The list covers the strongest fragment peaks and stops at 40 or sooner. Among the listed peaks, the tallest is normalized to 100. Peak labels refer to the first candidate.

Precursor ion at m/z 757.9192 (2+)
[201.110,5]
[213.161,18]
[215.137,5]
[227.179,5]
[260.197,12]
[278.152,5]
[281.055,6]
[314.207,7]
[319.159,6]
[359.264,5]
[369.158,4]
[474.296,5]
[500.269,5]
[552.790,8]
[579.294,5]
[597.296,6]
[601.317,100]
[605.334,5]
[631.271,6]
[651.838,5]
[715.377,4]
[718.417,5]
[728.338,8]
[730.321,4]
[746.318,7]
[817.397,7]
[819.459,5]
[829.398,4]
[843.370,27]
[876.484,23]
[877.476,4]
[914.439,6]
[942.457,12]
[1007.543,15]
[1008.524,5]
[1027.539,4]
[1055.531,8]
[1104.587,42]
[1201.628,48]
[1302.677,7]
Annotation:
260.197 y2
359.264 y3
474.296 y4
605.334 y5
718.417 y6
819.459 y7
876.484 y8
1007.543 y9
1104.587 y10
552.790 y10++
1201.628 y11
601.317 y11++
1302.677 y12
651.838 y12++
213.161 b2
314.207 b3
215.137 internal LT
Top hit: VLTPPMGTIMDVLK
Reliability: 0.99
Intensity explained: 67%
Cleavages seen: 11 of 13
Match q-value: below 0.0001

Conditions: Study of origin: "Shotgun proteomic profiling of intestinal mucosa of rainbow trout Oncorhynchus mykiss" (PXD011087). Organism: Oncorhynchus mykiss. Experimental condition: material: posterior intestinal mucosa; treatment: mock exposure (sterile tryptic soya broth); time: 3 days post exposure; extract: FASP tryptic digest. Digestion was done with trypsin. Acquisition instrument: TripleTOF 5600.